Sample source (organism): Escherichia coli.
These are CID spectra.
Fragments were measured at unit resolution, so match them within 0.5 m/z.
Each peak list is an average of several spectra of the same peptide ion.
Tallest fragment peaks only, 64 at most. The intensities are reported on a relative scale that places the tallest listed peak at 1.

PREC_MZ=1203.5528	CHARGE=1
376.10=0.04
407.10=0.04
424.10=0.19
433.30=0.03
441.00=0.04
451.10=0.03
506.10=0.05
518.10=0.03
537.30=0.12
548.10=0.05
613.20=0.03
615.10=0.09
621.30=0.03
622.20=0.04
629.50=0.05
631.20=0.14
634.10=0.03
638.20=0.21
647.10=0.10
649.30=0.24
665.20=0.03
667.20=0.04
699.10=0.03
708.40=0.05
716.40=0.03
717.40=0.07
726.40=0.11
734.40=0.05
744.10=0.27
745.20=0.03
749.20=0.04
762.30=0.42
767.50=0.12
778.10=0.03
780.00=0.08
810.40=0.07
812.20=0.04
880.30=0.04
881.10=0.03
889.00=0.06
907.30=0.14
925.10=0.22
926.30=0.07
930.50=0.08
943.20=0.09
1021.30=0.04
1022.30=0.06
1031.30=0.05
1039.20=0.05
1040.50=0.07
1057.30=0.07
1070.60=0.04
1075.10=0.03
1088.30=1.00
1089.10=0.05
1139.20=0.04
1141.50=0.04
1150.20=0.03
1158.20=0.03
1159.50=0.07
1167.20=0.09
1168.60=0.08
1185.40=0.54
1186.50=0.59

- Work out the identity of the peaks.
  424.10	y3 +YNK
537.30	y4 +I
638.20	y5 +T
767.50	y6 +E
1088.30	y9 +GTY
943.20	b8
649.30	b6-H2O
762.30	b7-H2O
925.10	b8-H2O
1185.40	p-H2O
1186.50	p-NH3

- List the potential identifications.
  DGTYETIYNK [0.99]

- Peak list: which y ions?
  y3, y4, y5, y6 and y9.